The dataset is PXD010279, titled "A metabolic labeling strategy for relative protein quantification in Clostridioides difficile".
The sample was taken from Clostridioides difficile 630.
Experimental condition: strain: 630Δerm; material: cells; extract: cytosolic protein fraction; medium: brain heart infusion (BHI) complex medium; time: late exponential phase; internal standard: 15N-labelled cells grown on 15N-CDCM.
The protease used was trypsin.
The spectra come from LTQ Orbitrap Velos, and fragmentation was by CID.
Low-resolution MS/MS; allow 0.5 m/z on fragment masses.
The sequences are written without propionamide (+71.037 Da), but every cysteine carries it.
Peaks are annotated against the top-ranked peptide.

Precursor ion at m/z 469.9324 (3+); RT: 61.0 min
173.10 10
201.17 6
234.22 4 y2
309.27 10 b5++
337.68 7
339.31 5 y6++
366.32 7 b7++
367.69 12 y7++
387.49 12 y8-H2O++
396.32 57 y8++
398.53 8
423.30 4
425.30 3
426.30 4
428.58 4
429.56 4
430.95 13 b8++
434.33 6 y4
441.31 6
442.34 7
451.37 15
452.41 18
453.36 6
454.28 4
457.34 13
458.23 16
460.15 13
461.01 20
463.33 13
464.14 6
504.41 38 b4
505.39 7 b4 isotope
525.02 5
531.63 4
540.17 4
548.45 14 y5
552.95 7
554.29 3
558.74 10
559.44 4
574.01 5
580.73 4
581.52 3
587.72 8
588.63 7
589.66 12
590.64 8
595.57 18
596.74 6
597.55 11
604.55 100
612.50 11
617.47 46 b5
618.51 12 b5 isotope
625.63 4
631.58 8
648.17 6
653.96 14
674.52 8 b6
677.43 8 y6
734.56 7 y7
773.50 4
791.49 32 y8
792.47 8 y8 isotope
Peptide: KVYLIGGENSLSK - 50% or KVYLIGGENSISK - 50%